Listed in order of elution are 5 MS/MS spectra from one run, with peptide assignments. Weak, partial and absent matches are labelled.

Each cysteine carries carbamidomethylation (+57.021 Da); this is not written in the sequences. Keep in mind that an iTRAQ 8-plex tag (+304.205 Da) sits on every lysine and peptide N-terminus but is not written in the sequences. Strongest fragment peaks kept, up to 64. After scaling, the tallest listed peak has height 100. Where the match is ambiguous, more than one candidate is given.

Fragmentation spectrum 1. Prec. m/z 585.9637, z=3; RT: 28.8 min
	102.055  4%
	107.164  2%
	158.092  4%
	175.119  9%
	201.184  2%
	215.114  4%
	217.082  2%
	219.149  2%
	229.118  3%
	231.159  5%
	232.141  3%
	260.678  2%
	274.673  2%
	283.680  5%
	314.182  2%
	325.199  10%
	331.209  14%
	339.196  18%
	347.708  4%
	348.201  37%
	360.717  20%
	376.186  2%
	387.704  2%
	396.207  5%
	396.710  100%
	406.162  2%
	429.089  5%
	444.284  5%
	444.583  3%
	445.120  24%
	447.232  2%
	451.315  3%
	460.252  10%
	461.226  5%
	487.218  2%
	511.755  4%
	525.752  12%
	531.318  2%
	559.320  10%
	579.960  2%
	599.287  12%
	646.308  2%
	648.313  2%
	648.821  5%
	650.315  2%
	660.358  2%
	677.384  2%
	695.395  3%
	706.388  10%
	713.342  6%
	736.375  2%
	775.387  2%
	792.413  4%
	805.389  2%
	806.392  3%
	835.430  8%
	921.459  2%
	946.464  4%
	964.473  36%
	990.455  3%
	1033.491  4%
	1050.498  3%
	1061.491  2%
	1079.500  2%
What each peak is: 102.055 -> imm(E) | 158.092 -> y1-NH3 | 175.119 -> y1 | 215.114 -> y2-NH3 | 217.082 -> internal SE | 229.118 -> internal VE | 231.159 -> b1^2+ | 232.141 -> y2 | 274.673 -> b2^2+ | 314.182 -> y3-NH3 | 331.209 -> y3 | 339.196 -> b3^2+ | 376.186 -> internal EFV | 387.704 -> b4-H2O^2+ | 396.710 -> b4^2+ | 406.162 -> internal EEF | 460.252 -> y4 | 461.226 -> b5^2+ | 525.752 -> b6^2+ | 531.318 -> b2-NH3 | 559.320 -> y5 | 579.960 -> precursor-H2O^3+ | 599.287 -> b7^2+ | 648.821 -> b8^2+ | 660.358 -> b3-NH3 | 677.384 -> b3 | 706.388 -> y6 | 713.342 -> b9^2+ | 775.387 -> b4-NH3 | 792.413 -> b4 | 835.430 -> y7 | 921.459 -> b5 | 946.464 -> y8-H2O | 964.473 -> y8 | 1050.498 -> b6 | 1061.491 -> y9-H2O | 1079.500 -> y9
Proposed peptide: RSEN(+0.98)EEFVEVGR
Estimated probability: 0.99
Other contenders: n/a
Modified residues: deamidation on N4 | Intensity explained: 66% | Stretches of unproven order: none

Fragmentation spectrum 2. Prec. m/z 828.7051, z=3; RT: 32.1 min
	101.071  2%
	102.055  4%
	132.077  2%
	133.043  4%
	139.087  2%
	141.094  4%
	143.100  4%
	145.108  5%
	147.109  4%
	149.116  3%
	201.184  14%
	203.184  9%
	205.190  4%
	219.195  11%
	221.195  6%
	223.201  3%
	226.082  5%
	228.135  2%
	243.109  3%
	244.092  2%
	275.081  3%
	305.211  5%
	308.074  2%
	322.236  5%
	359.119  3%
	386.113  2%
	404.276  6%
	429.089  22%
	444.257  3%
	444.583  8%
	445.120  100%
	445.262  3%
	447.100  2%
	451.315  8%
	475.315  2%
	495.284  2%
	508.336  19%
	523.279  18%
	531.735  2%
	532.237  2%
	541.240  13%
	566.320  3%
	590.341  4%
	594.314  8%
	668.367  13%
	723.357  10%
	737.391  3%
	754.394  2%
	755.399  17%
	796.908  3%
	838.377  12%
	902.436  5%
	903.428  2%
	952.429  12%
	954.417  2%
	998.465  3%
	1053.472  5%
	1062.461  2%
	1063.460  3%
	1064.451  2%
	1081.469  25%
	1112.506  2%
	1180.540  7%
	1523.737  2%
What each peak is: 101.071 -> imm(Q) | 102.055 -> imm(E) | 133.043 -> imm(C(cam)) | 305.211 -> whole tag | 359.119 -> internal EDN | 451.315 -> y1 | 495.284 -> a1 | 508.336 -> y2 | 523.279 -> b1 | 531.735 -> y6^2+ | 532.237 -> y6^2+ 13C | 566.320 -> a2 | 594.314 -> b2 | 668.367 -> y3 | 723.357 -> b3 | 737.391 -> y4-H2O | 755.399 -> y4 | 838.377 -> b4 | 902.436 -> y5 | 903.428 -> y5 13C | 952.429 -> b5 | 998.465 -> y6-CH4SO | 1053.472 -> a6 | 1062.461 -> y6 | 1063.460 -> b6-H2O | 1064.451 -> b6-NH3 | 1081.469 -> b6 | 1112.506 -> y7-CH4SO | 1180.540 -> b7
Proposed peptide: W(+31.99)AEDNEVQNCM(+15.99)SCGK
Estimated probability: 0.90
Other contenders: n/a
Modified residues: dioxidation on W1 and oxidation on M11 | Intensity explained: 43% | Stretches of unproven order: Q8-N9

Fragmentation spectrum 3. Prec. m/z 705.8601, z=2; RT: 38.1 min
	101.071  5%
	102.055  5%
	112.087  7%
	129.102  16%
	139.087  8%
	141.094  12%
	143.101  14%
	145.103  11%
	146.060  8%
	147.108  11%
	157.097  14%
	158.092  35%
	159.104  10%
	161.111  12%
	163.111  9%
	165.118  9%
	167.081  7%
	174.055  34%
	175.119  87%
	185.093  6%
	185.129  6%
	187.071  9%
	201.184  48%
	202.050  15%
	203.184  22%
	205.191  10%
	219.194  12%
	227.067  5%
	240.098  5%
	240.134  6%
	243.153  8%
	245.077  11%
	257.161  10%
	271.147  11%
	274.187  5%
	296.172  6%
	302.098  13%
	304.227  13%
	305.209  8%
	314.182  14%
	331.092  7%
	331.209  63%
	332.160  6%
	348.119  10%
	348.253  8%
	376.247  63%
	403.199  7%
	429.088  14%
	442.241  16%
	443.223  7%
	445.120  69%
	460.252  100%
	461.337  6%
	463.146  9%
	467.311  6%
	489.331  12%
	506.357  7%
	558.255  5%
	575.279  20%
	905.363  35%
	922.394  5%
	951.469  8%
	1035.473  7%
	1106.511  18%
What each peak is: 102.055 -> imm(E) | 112.087 -> imm(R-NH3) | 129.102 -> internal GV-CO | 157.097 -> internal GV | 158.092 -> y1-NH3 | 175.119 -> y1 | 187.071 -> internal EG | 227.067 -> internal ED-H2O | 245.077 -> internal ED | 257.161 -> y2-NH3 | 274.187 -> y2 | 302.098 -> internal DEG | 305.209 -> whole tag | 314.182 -> y3-NH3 | 331.209 -> y3 | 332.160 -> internal LW(+31.99) | 348.119 -> internal W(+31.99)E | 348.253 -> a1 | 376.247 -> b1 | 442.241 -> y4-H2O | 443.223 -> y4-NH3 | 460.252 -> y4 | 461.337 -> a2 | 463.146 -> internal W(+31.99)ED | 489.331 -> b2 | 558.255 -> y5-NH3 | 575.279 -> y5 | 905.363 -> y7-NH3 | 922.394 -> y7 | 951.469 -> b5 | 1035.473 -> y8
Proposed peptide: ALW(+31.99)EDEGVR
Estimated probability: 0.90
Other contenders: n/a
Modified residues: dioxidation on W3 | Intensity explained: 58% | Stretches of unproven order: W3-E4

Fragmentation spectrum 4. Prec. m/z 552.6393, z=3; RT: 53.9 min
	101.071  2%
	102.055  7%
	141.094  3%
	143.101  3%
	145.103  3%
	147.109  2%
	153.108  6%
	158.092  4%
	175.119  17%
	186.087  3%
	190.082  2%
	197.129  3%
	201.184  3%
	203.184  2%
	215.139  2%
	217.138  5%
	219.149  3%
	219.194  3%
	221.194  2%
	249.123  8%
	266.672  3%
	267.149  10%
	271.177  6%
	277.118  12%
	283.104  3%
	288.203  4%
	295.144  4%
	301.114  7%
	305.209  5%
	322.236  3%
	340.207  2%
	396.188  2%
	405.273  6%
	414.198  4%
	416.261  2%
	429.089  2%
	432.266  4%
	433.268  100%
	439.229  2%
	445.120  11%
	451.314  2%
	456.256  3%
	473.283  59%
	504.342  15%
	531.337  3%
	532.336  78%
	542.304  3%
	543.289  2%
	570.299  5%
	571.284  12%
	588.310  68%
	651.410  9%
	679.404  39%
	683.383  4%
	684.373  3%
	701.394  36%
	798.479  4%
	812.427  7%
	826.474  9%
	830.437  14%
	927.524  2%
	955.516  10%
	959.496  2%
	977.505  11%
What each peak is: 101.071 -> imm(Q) | 102.055 -> imm(E) | 158.092 -> y1-NH3 | 175.119 -> y1 | 186.087 -> internal GQ | 249.123 -> internal FE-CO | 267.149 -> internal FF-CO | 271.177 -> y2-NH3 | 277.118 -> internal FE | 288.203 -> y2 | 295.144 -> internal FF | 301.114 -> internal N(+0.98)GQ | 305.209 -> whole tag | 405.273 -> a1 | 414.198 -> internal LN(+0.98)GQ | 416.261 -> y3 | 433.268 -> b1 | 456.256 -> y4-NH3 | 473.283 -> y4 | 504.342 -> a2 | 532.336 -> b2 | 571.284 -> y5-NH3 | 588.310 -> y5 | 651.410 -> a3 | 679.404 -> b3 | 684.373 -> y6-NH3 | 701.394 -> y6 | 798.479 -> a4 | 812.427 -> y7-H2O | 826.474 -> b4 | 830.437 -> y7 | 927.524 -> a5 | 955.516 -> b5 | 959.496 -> y8-H2O | 977.505 -> y8
Proposed peptide: QVFFELN(+0.98)GQLR
Estimated probability: 0.99
Other contenders: n/a
Modified residues: deamidation on N7 | Intensity explained: 86% | Stretches of unproven order: none

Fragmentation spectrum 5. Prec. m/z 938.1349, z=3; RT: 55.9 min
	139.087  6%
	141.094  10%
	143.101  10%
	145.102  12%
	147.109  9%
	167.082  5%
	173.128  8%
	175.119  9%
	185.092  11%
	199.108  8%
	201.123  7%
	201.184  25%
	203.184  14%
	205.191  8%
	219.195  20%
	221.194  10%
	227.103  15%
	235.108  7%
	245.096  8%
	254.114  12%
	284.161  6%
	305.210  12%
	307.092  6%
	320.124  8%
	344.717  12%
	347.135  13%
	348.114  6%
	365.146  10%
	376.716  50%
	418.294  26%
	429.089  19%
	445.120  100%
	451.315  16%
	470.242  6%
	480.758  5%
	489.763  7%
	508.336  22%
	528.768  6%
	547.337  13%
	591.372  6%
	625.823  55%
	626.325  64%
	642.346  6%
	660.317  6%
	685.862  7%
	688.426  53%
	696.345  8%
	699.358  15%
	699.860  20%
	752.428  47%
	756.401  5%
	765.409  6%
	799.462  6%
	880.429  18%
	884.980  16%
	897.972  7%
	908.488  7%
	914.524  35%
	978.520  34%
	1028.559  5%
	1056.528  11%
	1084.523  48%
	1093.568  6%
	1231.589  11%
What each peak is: 305.210 -> whole tag | 320.124 -> internal DGF | 344.717 -> y4-CH4SO^2+ | 376.716 -> y4^2+ | 418.294 -> b1 | 451.315 -> y1 | 480.758 -> y6-H2O^2+ | 489.763 -> y6^2+ | 508.336 -> y2 | 547.337 -> b2 | 591.372 -> y3-CH4SO | 688.426 -> y4-CH4SO | 752.428 -> y4 | 765.409 -> b3 | 880.429 -> b4 | 914.524 -> y6-CH4SO | 978.520 -> y6 | 1028.559 -> y7-CH4SO | 1056.528 -> a6 | 1084.523 -> b6 | 1231.589 -> b7
Proposed peptide: LEW(+31.99)DGFFSTTVTNPEPM(+15.99)GK
Estimated probability: 0.80
Other contenders: LEW(+31.99)DGFFSTTVTNPEP(+15.99)MGK, 0.05

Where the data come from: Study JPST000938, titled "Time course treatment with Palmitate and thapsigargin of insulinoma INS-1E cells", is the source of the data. The sample under study is from Rattus rattus. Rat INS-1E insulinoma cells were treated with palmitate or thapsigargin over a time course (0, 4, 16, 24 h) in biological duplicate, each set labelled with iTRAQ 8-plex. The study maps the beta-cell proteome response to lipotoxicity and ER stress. Conditions of this sample: material: INS-1E insulinoma cells; strain: INS-1E. Cleavage enzyme: trypsin. Fragmentation by HCD; spectra measured on LTQ Orbitrap Velos.